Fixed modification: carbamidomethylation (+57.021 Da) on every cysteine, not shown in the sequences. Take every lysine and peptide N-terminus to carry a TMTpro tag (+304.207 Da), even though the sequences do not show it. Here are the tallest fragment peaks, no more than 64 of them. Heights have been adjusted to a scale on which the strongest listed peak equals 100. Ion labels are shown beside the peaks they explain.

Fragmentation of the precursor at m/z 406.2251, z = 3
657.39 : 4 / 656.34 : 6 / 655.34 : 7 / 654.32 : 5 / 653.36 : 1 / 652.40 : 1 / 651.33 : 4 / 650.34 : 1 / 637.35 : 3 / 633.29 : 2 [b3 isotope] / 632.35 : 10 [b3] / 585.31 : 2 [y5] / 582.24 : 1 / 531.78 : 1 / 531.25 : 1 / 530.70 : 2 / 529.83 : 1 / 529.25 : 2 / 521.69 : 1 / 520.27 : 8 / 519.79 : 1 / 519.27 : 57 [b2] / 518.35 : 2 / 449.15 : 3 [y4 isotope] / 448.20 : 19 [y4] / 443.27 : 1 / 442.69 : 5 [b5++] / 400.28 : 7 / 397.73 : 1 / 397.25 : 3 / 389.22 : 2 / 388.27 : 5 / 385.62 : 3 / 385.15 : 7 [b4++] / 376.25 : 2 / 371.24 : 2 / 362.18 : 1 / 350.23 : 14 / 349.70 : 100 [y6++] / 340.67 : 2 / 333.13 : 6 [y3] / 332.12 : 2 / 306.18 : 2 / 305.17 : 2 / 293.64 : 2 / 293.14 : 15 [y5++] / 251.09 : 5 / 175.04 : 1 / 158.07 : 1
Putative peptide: VDLHDGTR
Reliability: 0.99
Alternative assignments: none
Monoisotopic mass: 1215.6532 Da
Share of listed intensity explained: 67%
Bonds covered: 4 of 7
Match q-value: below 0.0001
Protein: Circadian input-output histidine kinase CikA (KY5_2675, A0A291Q895)
Location: 167-174
Measured neutral mass: 1215.653 Da
Stretches of unproven order: V1-D2, G6-R8

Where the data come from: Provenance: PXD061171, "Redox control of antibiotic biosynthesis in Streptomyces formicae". Sample organism: Streptomyces formicae. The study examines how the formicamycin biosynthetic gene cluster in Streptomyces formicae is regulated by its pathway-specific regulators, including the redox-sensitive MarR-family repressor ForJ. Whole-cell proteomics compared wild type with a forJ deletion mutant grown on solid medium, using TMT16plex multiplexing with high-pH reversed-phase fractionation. Conditions of this sample: material: whole-cell biomass; medium: SFM agar; time: 5 days growth. The peptides come from proteins digested with trypsin. Spectra were recorded on Orbitrap Eclipse using CID fragmentation. Expect fragment mass errors of up to 0.5 m/z.